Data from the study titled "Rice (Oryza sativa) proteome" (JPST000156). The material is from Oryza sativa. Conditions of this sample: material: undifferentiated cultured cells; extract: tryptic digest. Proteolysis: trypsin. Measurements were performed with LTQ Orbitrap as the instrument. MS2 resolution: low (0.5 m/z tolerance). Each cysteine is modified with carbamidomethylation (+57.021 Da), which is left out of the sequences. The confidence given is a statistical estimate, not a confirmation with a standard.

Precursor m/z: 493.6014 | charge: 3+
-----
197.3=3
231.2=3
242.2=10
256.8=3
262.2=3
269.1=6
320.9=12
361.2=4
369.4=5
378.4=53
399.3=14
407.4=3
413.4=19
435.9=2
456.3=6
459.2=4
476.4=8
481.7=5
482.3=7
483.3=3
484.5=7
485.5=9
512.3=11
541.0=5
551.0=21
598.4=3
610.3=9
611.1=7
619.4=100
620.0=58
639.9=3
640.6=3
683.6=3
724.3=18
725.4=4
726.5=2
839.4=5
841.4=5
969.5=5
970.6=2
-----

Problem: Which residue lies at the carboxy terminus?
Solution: R, that is, arginine.

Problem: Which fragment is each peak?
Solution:
242.2 → b2
256.8 → y4++
262.2 → y2
320.9 → y5++
378.4 → y6++
399.3 → y3
413.4 → y10+++
476.4 → y8-H2O++
482.3 → a4
484.5 → b8++
485.5 → y8++
512.3 → y4
541.0 → b9++
551.0 → y9++
610.3 → y10-H2O++
619.4 → y10++
724.3 → b6
725.4 → b6 isotope
839.4 → b7
969.5 → y8
970.6 → y8 isotope

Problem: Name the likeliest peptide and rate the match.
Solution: LKHMVDDKIHSR
How sure: 99%
Competing matches: none found

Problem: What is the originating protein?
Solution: DNA-directed RNA polymerase subunit beta (LOC_Os03g44484, Q10G20), residues 1088 to 1099; number of other genes with the same peptide: 2.

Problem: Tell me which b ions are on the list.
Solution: b2, b6, b7, b8 and b9.